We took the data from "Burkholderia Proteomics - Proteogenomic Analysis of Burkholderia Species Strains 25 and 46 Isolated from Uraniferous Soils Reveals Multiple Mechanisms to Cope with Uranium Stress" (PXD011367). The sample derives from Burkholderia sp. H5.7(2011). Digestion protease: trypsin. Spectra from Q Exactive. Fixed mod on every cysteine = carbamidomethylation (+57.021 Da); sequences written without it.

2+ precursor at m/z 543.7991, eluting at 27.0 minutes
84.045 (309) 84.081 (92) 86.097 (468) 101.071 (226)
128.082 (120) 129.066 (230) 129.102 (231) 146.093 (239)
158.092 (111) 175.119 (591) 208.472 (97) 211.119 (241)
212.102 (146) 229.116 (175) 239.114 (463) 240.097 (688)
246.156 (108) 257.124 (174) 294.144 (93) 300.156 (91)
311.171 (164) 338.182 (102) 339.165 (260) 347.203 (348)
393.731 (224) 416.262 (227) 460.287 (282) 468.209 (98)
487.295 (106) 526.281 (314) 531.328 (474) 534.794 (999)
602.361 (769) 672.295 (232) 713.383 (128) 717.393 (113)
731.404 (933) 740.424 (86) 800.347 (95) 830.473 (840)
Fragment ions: 175.119 = y1, 246.156 = y2, 347.203 = y3, 460.287 = y4, 531.328 = y5, 602.361 = y6, 731.404 = y7, 830.473 = y8, 257.124 = b2, 158.092 = y1-NH3, 239.114 = b2-H2O, 240.097 = b2-NH3, 338.182 = b3-H2O, 339.165 = b3-NH3, 468.209 = b4-NH3, 101.071 = a1, 534.794 = precursor-H2O++, 229.116 = int(VE), 300.156 = int(VEA), 84.045 = E-H2O immonium, 86.097 = L/I immonium
Best candidate: QQVEAALTAR (prob. 99%)
Mods: none; Molecular formula: C45H79N15O16; Calculated monoisotopic mass: 1085.5829 Da; Matched intensity: 73%; Backbone bonds with an ion: 8 of 9; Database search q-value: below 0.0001; Measured neutral mass: 1085.584 Da; Residues the ladder does not order: none